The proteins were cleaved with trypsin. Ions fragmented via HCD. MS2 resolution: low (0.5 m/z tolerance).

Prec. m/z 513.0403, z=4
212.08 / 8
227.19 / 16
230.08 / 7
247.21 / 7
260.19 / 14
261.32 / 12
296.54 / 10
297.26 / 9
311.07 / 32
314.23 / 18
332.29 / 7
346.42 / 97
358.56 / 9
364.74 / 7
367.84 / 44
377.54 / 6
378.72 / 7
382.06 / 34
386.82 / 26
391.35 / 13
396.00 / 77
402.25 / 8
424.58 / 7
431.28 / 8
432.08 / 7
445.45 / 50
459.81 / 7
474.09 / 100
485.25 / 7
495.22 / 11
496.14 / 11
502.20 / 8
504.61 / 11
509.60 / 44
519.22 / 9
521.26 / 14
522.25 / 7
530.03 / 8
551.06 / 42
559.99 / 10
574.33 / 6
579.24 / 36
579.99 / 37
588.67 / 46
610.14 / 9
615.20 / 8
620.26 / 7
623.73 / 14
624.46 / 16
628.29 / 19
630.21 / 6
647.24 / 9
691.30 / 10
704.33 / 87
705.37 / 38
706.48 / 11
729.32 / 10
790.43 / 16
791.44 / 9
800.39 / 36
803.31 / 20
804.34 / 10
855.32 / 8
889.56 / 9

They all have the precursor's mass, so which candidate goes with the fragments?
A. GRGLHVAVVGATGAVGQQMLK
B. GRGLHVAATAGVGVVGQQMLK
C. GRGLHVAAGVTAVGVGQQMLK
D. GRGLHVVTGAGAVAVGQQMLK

Choice A (GRGLHVAVVGATGAVGQQMLK). A count of matched b and y ions gives 24 for A, 20 for B, 17 for C and 16 for D.

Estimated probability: 99%
Peak labels:
y2: 260.19
y3: 391.35
y4: 519.22
y5: 647.24
y6: 704.33
y7: 803.31
y7++: 402.25
b5: 521.26
b6: 620.26
b7: 691.30
b7++: 346.42
b8: 790.43
b8++: 396.00
b9: 889.56
b9++: 445.45
b10++: 474.09
b11++: 509.60
b12++: 559.99
b13++: 588.67
b14++: 623.73
y4-NH3: 502.20
y6 13C: 705.37
b8 13C: 791.44
y7 13C: 804.34